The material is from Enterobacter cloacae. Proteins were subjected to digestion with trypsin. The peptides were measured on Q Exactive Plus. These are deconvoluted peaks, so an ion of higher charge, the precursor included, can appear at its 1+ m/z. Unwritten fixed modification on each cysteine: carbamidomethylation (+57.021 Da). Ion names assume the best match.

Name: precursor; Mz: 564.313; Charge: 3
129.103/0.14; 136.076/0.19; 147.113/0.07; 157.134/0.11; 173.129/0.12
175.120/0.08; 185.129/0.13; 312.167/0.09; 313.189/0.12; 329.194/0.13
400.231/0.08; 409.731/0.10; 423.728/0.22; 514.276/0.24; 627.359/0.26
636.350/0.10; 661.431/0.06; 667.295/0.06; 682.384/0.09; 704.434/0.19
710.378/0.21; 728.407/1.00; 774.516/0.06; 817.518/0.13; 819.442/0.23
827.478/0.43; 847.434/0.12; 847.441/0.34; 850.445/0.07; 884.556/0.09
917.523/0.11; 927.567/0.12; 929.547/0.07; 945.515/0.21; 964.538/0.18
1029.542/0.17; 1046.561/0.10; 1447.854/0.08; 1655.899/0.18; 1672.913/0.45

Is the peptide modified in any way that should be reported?
None to report.

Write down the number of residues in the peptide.
Its length is 15 residues.

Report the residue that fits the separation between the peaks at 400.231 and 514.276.
The spacing comes out at 114.045. That corresponds to asparagine (N), residue mass 114.043.

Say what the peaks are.
175.120 is y1, 329.194 is y3, 400.231 is y4, 514.276 is y5, 627.359 is y6, 728.407 is y7, 827.478 is y8, 964.538 is y9, 1447.854 is y13, 312.167 is y3-NH3, 710.378 is b6-NH3, 847.434 is b7-NH3, 423.728 is b7-H2O^2, 945.515 is b8-H2O, 1046.561 is b9-H2O

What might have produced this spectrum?
QDKELLHVTLNAPGR
How sure: firm

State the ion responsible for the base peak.
The ion y7 gives the peak at m/z 728.407; it corresponds to the last 7 residues (TLNAPGR), charge 1+.

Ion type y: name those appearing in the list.
y1, y3, y4, y5, y6, y7, y8, y9 and y13.

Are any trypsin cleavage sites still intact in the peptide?
1 left uncut: after K3.

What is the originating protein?
UDP-N-acetylmuramate--L-alanine ligase (murC, A0A7H8U970), residues 277 to 291.